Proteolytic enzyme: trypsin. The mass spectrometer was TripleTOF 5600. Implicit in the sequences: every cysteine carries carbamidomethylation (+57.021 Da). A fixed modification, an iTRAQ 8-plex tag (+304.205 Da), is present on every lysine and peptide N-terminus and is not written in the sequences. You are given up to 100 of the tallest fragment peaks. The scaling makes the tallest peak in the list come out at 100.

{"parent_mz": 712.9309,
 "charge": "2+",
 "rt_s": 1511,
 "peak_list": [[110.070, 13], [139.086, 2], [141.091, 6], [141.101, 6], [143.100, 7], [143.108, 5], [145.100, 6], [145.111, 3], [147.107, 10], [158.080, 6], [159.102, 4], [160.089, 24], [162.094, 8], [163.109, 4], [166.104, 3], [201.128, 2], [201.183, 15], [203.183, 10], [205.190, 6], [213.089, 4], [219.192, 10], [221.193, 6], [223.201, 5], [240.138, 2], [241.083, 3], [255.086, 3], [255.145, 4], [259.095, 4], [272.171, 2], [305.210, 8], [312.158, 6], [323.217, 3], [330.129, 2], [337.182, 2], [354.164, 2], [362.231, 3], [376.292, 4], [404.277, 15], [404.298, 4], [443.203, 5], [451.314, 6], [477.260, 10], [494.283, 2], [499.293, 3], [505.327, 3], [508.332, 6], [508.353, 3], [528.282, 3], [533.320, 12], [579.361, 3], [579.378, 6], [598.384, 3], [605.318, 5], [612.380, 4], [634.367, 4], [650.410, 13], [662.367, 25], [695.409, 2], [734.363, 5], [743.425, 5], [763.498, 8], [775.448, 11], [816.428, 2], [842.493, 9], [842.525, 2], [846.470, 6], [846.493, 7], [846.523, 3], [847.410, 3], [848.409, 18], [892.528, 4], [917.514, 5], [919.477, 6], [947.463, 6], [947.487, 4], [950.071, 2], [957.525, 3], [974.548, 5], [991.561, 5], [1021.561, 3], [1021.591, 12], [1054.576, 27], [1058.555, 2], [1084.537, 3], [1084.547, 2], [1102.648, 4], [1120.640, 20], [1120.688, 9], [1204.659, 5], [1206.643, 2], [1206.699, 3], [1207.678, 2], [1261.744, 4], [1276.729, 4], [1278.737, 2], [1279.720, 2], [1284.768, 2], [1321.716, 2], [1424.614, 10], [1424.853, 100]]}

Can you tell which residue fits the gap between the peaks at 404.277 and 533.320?
It works out to 129.043, which fits glutamate (E) (residue mass 129.043).

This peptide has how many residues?
8 amino acid residues.

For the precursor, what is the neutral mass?
1423.847 Da, i.e. (m/z − 1.00728) × 2.

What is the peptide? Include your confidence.
VEEIAAGK, confident

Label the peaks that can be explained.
[(1424.853, "parent+"), (662.367, "b3+"), (404.277, "b1+"), (650.410, "y4+"), (533.320, "b2+"), (1021.591, "y7+"), (775.448, "b4+"), (305.210, "whole tag"), (763.498, "y5+"), (846.493, "b5+"), (451.314, "y1+"), (579.378, "y3+"), (508.332, "y2+"), (974.548, "b7+"), (917.514, "b6+"), (376.292, "a1+"), (634.367, "a3+"), (892.528, "y6+"), (505.327, "a2+")]

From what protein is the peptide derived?
Large ribosomal subunit protein eL20 (Rpl18a, P62717), residues 129 to 136.